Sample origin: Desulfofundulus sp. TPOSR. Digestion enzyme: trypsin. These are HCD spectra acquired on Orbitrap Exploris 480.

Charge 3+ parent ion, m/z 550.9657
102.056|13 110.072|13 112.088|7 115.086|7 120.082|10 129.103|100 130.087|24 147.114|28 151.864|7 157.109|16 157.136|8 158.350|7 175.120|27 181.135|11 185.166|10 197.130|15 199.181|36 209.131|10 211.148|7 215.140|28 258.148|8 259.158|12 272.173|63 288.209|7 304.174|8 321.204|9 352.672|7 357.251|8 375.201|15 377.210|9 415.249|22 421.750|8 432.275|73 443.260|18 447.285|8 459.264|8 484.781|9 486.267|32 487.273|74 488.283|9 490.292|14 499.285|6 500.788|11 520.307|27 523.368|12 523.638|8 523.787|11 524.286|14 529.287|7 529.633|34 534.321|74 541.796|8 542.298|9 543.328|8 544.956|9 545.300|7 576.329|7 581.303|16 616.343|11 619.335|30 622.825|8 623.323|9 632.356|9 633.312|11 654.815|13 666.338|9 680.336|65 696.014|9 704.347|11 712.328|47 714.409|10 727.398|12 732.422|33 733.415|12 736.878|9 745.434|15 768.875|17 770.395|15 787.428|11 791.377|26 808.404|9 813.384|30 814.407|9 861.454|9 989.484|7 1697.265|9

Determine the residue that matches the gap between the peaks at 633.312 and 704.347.
Spacing 71.035 -> alanine (A), residue mass 71.037.

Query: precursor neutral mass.
First m/z − 1.00728, then × 3: 1649.875 Da.

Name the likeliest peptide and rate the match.
M(+15.99)TRIDASKLELTEK
Match confidence: 99%

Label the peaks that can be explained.
147.114: y(1); 377.210: y(3); 490.292: y(4); 619.335: y(5); 732.422: y(6); 633.312: b(5); 704.347: b(6); 352.672: b(6)++; 791.377: b(7); 581.303: b(10)++; 129.103: y(1)-H2O; 130.087: y(1)-NH3; 258.148: y(2)-H2O; 714.409: y(6)-H2O; 421.750: y(7)-H2O++; 500.788: y(9)-H2O++; 529.633: precursor-CH4SO+++; 544.956: precursor-H2O+++; 545.300: precursor-NH3+++; 102.056: E immonium; 112.088: R-NH3 immonium

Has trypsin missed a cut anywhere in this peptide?
2, after R3 and K8.

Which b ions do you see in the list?
b5, b6, b7 and b10.

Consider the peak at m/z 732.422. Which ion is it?
The signal at m/z 732.422 corresponds to y(6), namely the last 6 residues (LELTEK), charge 1+.